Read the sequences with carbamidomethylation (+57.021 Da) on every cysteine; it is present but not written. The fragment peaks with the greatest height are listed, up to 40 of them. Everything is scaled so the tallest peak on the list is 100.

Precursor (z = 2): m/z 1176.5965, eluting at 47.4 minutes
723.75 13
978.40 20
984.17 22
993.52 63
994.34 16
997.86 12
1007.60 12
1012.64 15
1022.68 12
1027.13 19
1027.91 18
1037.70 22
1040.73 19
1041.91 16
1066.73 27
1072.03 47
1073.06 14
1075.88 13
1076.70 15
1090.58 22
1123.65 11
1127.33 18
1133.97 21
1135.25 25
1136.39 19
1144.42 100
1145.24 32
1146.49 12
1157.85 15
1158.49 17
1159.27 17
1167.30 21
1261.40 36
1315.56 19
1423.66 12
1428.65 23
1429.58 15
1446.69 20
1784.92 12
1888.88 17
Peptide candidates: {"VQLNIQDLLQM[Oxidation]QYEGVAVM[Oxidation]K": "90%"}
Backbone bonds with an ion: 5 of 19
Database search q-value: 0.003
Precursor neutral mass: 2351.178 Da
Order taken from the database: Q2-I5, Q6-L8, Q10-V16, A17-K20
Explained peaks: 1037.70 (b9), 1127.33 (y19++), 1315.56 (y11), 1423.66 (b12-NH3), 1428.65 (y12), 1429.58 (y12 iso1), 1784.92 (y15), 1888.88 (b16)

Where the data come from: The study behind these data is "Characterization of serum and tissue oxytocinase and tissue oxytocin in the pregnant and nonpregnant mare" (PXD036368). The sample was obtained from Equus caballus. Protein cleavage by trypsin. These spectra were measured on Orbitrap Fusion. Low-resolution MS/MS; allow 0.5 m/z on fragment masses.